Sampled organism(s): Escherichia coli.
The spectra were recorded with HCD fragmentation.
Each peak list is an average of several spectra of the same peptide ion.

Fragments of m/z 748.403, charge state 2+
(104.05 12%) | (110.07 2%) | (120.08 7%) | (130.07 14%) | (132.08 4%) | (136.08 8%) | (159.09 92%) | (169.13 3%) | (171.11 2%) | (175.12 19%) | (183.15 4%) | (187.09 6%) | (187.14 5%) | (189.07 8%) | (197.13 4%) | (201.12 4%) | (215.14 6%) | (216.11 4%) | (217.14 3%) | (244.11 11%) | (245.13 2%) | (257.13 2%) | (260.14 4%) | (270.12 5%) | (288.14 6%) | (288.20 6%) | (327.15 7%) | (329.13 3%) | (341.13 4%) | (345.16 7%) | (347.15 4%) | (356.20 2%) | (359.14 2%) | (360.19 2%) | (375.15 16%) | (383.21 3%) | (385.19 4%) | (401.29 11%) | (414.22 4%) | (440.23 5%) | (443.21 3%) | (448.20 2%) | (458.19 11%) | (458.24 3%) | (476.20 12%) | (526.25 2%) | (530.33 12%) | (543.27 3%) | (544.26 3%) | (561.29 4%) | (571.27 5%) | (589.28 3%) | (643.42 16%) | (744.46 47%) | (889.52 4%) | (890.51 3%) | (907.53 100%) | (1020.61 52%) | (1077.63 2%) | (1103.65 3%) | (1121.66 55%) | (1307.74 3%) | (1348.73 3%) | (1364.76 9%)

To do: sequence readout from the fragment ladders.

The precursor has m/z 748.403 and charge 2+, which gives a neutral mass of 1494.791 Da.

In the y series, reading runs from the C-terminus and begins at water plus a proton (19.018):
y1 175.12: +156.10 = R
y2 288.20: +113.08 = L/I
y3 401.29: +113.09 = L/I
y4 530.33: +129.04 = E
y5 643.42: +113.09 = L/I
y6 744.46: +101.04 = T
y7 907.53: +163.07 = Y
y8 1020.61: +113.08 = L/I
y9 1121.66: +101.05 = T
y10 1307.74: +186.08 = W
y11 1364.76: +57.02 = G
From: last y ion; to: whole peptide (MH+); difference: 131.04 = M

The b-ion series, read from the N-terminus, with a start of 1.007 (one proton):
b2 189.07: +188.06 = a gap, perhaps G + M, or S + T
b3 375.15: +186.08 = W
b4 476.20: +101.05 = T
b5 589.28: +113.08 = L/I

Peptide matched to the spectrum: MGWTLYTLELLR, computed mass 1494.790 Da. These steps cannot tell L from I.

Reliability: firm
Labelled peaks: 104.05 [imm(M)] | 136.08 [imm(Y)] | 159.09 [imm(W)] | 175.12 [y1] | 187.14 [int. TL-CO] | 189.07 [b2] | 197.13 [int. TL-H2O] | 215.14 [int. TL] | 216.11 [int. GW-CO] | 244.11 [int. GW] | 260.14 [int. WT-CO] | 270.12 [int. WT-H2O] | 288.14 [int. WT] | 288.20 [y2] | 327.15 [int. GWT-H2O] | 345.16 [int. GWT] | 375.15 [b3] | 401.29 [y3] | 448.20 [a4] | 458.19 [b4-H2O] | 458.24 [int. GWTL] | 476.20 [b4] | 530.33 [y4] | 561.29 [a5] | 571.27 [b5-H2O] | 589.28 [b5] | 643.42 [y5] | 744.46 [y6] | 889.52 [y7-H2O] | 890.51 [y7-NH3] | 907.53 [y7] | 1020.61 [y8] | 1103.65 [y9-H2O] | 1121.66 [y9] | 1307.74 [y10] | 1364.76 [y11]